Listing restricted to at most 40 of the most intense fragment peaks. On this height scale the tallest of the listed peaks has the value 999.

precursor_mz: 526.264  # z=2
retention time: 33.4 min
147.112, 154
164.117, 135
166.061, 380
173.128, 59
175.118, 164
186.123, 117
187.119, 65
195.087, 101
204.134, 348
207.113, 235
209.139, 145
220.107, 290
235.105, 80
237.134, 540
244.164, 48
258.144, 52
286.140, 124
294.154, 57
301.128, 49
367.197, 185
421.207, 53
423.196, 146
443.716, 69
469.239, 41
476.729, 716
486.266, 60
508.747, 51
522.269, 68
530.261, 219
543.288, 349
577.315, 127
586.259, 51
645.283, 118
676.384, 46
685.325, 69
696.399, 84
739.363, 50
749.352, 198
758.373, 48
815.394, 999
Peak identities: 147.112: y_1, 186.123: y_2-H2O, 195.087: int(HG), 204.134: y_2, 209.139: a_2, 237.134: b_2, 286.140: int(GLD), 294.154: b_3, 367.197: y_3, 423.196: int(HGLD), 476.729: y_8^2, 522.269: b_5, 530.261: y_4, 645.283: y_5, 685.325: b_6, 758.373: y_6, 815.394: y_7
Shortlist:
#1 VHGLDYYGK [0.99]
PTMs: none; Molecular formula: C49H70N12O14; Matched intensity: 60%; Neutral mass: 1050.513 Da

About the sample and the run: The sample is from Arabidopsis thaliana. The digestion used trypsin.